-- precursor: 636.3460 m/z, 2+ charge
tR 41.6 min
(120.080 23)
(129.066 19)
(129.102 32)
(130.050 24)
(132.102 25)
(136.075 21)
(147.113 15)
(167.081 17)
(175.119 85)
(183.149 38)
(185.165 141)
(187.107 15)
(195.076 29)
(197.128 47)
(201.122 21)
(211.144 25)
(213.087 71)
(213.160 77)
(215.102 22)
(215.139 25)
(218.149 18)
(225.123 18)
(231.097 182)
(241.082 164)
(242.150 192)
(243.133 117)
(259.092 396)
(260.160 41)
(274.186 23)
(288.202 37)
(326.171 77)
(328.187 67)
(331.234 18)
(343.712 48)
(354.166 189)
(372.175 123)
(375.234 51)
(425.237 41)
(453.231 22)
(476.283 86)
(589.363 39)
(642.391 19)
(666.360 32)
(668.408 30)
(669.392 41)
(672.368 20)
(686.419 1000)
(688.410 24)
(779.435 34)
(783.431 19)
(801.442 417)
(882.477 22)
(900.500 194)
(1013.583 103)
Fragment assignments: y1 = 175.119, internal-PL-CO = 183.149, internal-LV-CO = 185.165, internal-VD-CO = 187.107, internal-LT-H2O = 197.128, internal-TV = 201.122, internal-PL = 211.144, internal-DP = 213.087, internal-LV = 213.160, internal-VD = 215.102, internal-LT = 215.139, internal-EL-H2O = 225.123, a2 = 231.097, b2-H2O = 241.082, internal-EL = 243.133, b2 = 259.092, y2 = 274.186, internal-DPL = 326.171, internal-LVD = 328.187, y6^2 = 343.712, b3-H2O = 354.166, b3 = 372.175, y3 = 375.234, internal-LVDP = 425.237, b4-H2O = 453.231, y4 = 476.283, y5 = 589.363, y6-H2O = 668.408, y6-NH3 = 669.392, y6 = 686.419, y7-H2O = 783.431, y7 = 801.442, y8 = 900.500, y9 = 1013.583
Interpretation: EELVDPLTTVR
Posterior probability: 99%
Elemental formula: C55H94N14O20
Calculated mass: 1270.6769 Da
Precursor mass error: +0.4 ppm
Cleavages seen: 9 of 10
Protein match: Cytochrome b-c1 complex subunit 6, mitochondrial (Uqcrh, P99028)
Protein's organism: Mus musculus
Termini: one end was not made by the enzyme

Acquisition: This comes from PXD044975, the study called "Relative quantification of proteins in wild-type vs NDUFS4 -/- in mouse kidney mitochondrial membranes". The sample originates from Mus musculus. Conditions of this sample: material: kidney mitochondrial membranes; genotype: wild type; health: healthy; time: age 4-5 weeks. Digestion of the proteins employed trypsin. The peptide ions were fragmented by HCD; the mass spectrometer was Q Exactive HF.